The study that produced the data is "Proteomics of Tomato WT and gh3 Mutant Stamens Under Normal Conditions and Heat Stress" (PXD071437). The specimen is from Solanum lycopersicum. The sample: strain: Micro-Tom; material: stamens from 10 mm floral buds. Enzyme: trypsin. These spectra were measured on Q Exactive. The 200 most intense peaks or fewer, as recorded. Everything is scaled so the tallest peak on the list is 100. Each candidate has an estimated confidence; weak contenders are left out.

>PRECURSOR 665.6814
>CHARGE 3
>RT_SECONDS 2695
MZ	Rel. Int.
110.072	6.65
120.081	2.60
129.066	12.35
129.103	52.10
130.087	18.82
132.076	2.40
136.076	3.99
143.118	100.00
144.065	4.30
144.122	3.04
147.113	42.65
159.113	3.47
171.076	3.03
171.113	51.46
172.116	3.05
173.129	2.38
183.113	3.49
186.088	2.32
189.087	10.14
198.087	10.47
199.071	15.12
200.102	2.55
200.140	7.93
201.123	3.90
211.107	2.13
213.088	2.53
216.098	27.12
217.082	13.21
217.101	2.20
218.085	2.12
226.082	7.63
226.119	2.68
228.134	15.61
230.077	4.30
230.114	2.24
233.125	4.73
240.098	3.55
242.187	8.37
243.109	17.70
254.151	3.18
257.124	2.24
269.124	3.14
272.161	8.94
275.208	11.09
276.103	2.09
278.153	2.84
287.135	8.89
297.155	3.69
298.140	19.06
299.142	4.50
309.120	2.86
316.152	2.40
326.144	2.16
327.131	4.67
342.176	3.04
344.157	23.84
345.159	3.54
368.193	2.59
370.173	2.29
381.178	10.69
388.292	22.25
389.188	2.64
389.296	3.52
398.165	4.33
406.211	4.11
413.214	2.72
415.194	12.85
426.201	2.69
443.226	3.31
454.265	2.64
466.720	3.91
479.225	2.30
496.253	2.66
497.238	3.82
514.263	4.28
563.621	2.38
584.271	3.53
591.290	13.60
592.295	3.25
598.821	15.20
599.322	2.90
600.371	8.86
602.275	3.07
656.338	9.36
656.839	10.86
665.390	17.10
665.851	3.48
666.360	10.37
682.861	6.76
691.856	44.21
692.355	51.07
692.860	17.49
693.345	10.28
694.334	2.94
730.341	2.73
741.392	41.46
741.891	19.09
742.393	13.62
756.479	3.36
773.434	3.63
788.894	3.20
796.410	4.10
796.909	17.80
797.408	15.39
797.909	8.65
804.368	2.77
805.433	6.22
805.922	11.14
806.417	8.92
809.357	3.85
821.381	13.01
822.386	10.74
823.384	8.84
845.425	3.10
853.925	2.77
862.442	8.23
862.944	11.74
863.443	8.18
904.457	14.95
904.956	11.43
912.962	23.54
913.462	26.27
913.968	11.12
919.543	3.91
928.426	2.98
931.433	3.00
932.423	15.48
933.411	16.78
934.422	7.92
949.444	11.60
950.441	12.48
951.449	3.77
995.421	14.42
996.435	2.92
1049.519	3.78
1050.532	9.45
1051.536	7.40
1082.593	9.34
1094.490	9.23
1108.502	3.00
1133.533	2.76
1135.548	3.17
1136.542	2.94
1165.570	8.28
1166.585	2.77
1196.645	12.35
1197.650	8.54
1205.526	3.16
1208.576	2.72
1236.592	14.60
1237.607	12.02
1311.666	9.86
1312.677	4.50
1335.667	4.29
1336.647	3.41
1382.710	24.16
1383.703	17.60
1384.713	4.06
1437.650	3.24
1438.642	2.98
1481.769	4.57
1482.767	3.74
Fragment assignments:
129.103 y1-H2O
130.087 y1-NH3
136.076 imm. Y
143.118 a2
144.122 a2 isotope
147.113 y1
171.113 b2
172.116 b2 isotope
173.129 VT-CO internal
183.113 VT-H2O internal
198.087 TN-H2O internal
200.140 QV-CO internal
201.123 VT internal
213.088 PD internal
216.098 TN internal
217.101 TN internal isotope
228.134 QV internal
230.077 DN internal
242.187 LK internal
243.109 NQ internal
254.151 b3-H2O
272.161 b3
275.208 y2
326.144 TNQ-H2O internal
342.176 NQV internal
344.157 TNQ internal
345.159 TNQ internal isotope
368.193 b4-H2O
388.292 y3
389.296 y3 isotope
413.214 NQVA internal
443.226 VTNQ internal
454.265 PDLK internal
496.253 b5-H2O
497.238 b5-NH3
514.263 b5
598.821 y9 2+
599.322 y9 2+ isotope
600.371 y5
656.338 y10 2+
656.839 y10 2+ isotope
682.861 y11-H2O 2+
691.856 y11 2+
692.355 y11 2+ isotope
692.860 y11 2+ 2nd isotope
741.392 y12 2+
741.891 y12 2+ isotope
742.393 y12 2+ 2nd isotope
756.479 y6
796.410 y13-H2O 2+
796.909 y13-NH3 2+
797.408 y13-NH3 2+ isotope
797.909 y13-NH3 2+ 2nd isotope
804.368 b14 2+
853.925 y14-NH3 2+
862.442 y14 2+
862.944 y14 2+ isotope
863.443 y14 2+ 2nd isotope
904.457 y15-NH3 2+
904.956 y15-NH3 2+ isotope
912.962 y15 2+
913.462 y15 2+ isotope
913.968 y15 2+ 2nd isotope
919.543 y7
1082.593 y8
1196.645 y9
1197.650 y9 isotope
1311.666 y10
1312.677 y10 isotope
1382.710 y11
1383.703 y11 isotope
1384.713 y11 2nd isotope
1481.769 y12
1482.767 y12 isotope
Candidate peptides: {"AVTNQVADNYYRPDLKK": 0.99}
Modified residues: none | Error: +0.1 ppm | Matched intensity: 65% | Bonds covered: 13 of 16 | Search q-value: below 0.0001 | Neutral mass: 1994.022 Da | Residues the ladder does not order: A1-V2, N4-Q5, P13-D14
Probable co-eluting peptide: DTVQSAQQSVQETGQQMK, charge 3, m/z 664.98; its peaks: b2 217.082, y2 278.153, b3 316.152, y3 406.211, y5 591.290, b6 602.275, b7 730.341, y7 821.381, y8 949.444, y10 1135.548